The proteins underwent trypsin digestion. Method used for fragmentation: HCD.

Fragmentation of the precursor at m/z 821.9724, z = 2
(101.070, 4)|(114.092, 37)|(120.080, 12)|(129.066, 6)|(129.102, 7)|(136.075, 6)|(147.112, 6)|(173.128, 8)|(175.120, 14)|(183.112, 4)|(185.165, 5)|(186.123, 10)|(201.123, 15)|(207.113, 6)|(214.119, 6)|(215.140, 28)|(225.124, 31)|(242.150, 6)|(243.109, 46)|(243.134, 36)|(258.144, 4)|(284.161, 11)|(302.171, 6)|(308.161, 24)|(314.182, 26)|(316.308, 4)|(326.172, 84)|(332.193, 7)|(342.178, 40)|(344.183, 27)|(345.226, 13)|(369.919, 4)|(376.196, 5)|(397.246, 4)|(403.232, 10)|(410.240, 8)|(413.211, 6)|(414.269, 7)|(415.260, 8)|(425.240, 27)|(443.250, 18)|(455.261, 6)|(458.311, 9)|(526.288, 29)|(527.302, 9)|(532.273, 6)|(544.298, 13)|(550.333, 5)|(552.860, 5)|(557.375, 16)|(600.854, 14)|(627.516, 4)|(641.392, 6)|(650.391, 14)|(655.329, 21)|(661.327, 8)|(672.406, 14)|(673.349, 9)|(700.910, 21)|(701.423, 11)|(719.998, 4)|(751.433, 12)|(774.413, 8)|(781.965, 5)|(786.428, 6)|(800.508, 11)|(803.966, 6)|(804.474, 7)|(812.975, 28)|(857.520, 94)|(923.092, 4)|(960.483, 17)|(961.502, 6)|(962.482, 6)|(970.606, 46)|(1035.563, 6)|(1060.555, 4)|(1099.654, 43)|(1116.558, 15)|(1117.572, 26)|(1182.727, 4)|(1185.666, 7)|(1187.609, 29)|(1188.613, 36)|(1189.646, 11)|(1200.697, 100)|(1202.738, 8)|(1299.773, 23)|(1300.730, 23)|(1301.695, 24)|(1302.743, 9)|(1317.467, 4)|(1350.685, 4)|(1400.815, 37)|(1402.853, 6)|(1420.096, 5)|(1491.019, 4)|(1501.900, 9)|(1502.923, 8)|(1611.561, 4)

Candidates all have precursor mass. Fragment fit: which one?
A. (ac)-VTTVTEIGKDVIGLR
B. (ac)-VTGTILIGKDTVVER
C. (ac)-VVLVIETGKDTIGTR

(ac)-VTTVTEIGKDVIGLR, choice A. Count the b and y ions that match: 23 for A, 7 for B and 2 for C.

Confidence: near certain, 99%
Labelled peaks: a1 114.092 | int(TV-CO) 173.128 | y1 175.120 | int(TV-H2O) 183.112 | int(GK) 186.123 | int(TV) 201.123 | a2 215.140 | b2-H2O 225.124 | b2 243.134 | int(TTV-H2O) 284.161 | int(TTV) 302.171 | b3-H2O 326.172 | b3 344.183 | y3 345.226 | a4 415.260 | b4-H2O 425.240 | b4 443.250 | y4 458.311 | b5-H2O 526.288 | b5 544.298 | y10++ 550.333 | y5 557.375 | y11++ 600.854 | y12-H2O++ 641.392 | y12++ 650.391 | b6-H2O 655.329 | y6 672.406 | b6 673.349 | y13++ 700.910 | y14++ 751.433 | b7 786.428 | y7 800.508 | parent-H2O++ 812.975 | y8 857.520 | y9 970.606 | y10 1099.654 | y11 1200.697 | y12 1299.773 | y13 1400.815